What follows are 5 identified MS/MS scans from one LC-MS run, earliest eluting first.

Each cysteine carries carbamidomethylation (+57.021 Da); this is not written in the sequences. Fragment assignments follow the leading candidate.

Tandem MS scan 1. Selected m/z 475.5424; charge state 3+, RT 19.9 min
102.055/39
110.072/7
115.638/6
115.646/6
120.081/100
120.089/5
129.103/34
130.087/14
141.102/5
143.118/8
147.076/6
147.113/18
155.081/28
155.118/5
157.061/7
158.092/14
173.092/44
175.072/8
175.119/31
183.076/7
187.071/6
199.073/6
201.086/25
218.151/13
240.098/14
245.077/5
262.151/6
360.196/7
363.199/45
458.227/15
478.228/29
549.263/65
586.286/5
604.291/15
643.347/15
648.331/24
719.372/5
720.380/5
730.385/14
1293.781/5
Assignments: y5 (549.263), y3 (363.199), a2 (173.092), imm E (102.055), y1 (175.119), y4 (478.228), b2 (201.086), y6 (648.331), y1-NH3 (158.092), internal SS (175.072), b2-H2O (183.076), internal SS-H2O (157.061), y2 (262.151), internal AD (187.071), internal SS-CO (147.076), internal DE (245.077), y7 (719.372)
Best hit: AESSSDEAVADTSR [0.99]
Bond coverage: 8 of 13
Stretches of unproven order: A1-E2, S3-E7

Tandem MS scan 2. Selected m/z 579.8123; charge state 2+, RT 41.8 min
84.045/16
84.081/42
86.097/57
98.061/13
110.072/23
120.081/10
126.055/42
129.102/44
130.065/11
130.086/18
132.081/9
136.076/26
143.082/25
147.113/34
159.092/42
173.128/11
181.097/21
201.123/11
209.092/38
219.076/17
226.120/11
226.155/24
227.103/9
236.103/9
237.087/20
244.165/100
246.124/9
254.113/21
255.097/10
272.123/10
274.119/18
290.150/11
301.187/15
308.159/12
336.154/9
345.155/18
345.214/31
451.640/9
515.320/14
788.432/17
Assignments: y2 (244.165), y1-H2O (129.102), imm W (159.092), imm K-NH3 (84.081), y1 (147.113), y3 (345.214), a1 (143.082), y2-H2O (226.155), b2-H2O (254.113), internal SWA (345.155), y1-NH3 (130.086), y7 (788.432), imm Q-NH3 (84.045), y5 (515.320), b2 (272.123), b2-NH3 (255.097)
Best hit: (ac)-QTVSWAVTPK [0.99]
Bond coverage: 6 of 9
Stretches of unproven order: Q1-T2, S4-W5, A6-V7

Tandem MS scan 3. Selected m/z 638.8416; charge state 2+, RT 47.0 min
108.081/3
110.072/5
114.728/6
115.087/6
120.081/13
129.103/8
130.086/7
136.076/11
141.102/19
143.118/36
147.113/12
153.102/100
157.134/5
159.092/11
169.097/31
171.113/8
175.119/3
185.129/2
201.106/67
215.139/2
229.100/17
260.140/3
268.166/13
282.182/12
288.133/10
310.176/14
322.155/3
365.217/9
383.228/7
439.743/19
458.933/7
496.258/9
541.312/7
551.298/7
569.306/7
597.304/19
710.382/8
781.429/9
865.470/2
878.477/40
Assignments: b2-H2O (153.102), internal PM-CO (201.106), y7 (878.477), a2 (143.118), internal PA (169.097), y4 (597.304), internal PA-CO (141.102), y7^2 (439.743), internal PM (229.100), y2 (310.176), b3 (268.166), internal PAI (282.182), y1 (147.113), imm W (159.092), imm Y (136.076), internal TW (288.133), b8 (781.429), b5 (496.258), y5 (710.382), y1-H2O (129.103), b2 (171.113), internal PAIT (383.228), internal PAITW (569.306), y1-NH3 (130.086), internal AI-CO (157.134), internal TW-CO (260.140), internal IT (215.139), internal AI (185.129)
Best hit: GLPMPAITWYK [0.99]
Bond coverage: 9 of 10
Stretches of unproven order: G1-L2

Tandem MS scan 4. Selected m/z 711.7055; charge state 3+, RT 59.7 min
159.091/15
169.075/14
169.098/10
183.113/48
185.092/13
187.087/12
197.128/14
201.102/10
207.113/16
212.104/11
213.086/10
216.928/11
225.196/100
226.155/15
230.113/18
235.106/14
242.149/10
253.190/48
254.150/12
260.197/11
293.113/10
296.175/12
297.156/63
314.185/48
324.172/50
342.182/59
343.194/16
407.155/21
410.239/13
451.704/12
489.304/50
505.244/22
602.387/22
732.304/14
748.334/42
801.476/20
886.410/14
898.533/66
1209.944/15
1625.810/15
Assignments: y8 (898.533), internal PAQ (297.156), b2 (342.182), b2-H2O (324.172), y4 (489.304), a2 (314.185), b5 (748.334), y5 (602.387), b3 (505.244), internal YEN (407.155), y7 (801.476), internal TQ (230.113), internal FS-CO (207.113), imm W (159.091), internal FS (235.106), internal SP (185.092), internal PAQL (410.239), internal PGV (254.150), internal NP (212.104), y2 (260.197), internal PA (169.098), internal QL (242.149), internal YE (293.113)
Best hit: (ac)-LWYENPGVFSPAQLTQIK [0.90]
Bond coverage: 8 of 17
Stretches of unproven order: L1-W2, E4-N5, P6-S10, A12-Q13, T15-Q16, I17-K18

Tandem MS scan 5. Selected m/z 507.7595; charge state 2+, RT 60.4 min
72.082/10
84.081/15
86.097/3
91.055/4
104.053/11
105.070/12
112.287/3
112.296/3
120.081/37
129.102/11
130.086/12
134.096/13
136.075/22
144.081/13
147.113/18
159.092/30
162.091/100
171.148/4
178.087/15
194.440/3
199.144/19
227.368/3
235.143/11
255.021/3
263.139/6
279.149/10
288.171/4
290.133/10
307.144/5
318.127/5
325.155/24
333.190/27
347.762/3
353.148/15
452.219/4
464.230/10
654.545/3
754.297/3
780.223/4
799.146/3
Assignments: a1 (162.091), imm F (120.081), imm W (159.092), y2 (333.190), a2 (325.155), imm Y (136.075), internal VV (199.144), y1 (147.113), b2 (353.148), imm K-NH3 (84.081), y1-NH3 (130.086), imm M (104.053), internal YV-CO (235.143), y1-H2O (129.102), internal MW-CO (290.133), y3 (464.230), imm V (72.082), internal YV (263.139), internal MW (318.127), b3 (452.219), internal VV-CO (171.148)
Best hit: (ac)-FYVVMWK [0.98]
Bond coverage: 5 of 6
Stretches of unproven order: F1-Y2

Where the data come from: Species sampled: Homo sapiens. The study profiles the proteome of extracellular vesicles (exosomes) released by four Merkel cell carcinoma cell lines, to find vesicle proteins shared across lines and linked to motility, metastasis and tumour progression. Vesicles from each cell line were analysed in a single initial run and in two further triplicate series. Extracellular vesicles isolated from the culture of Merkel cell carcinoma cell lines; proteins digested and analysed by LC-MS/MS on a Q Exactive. Sample conditions: health: Merkel cell carcinoma; material: extracellular vesicles (exosomes) from cell culture; strain: MCC26. The sample was digested using trypsin. The fragmentation method was HCD.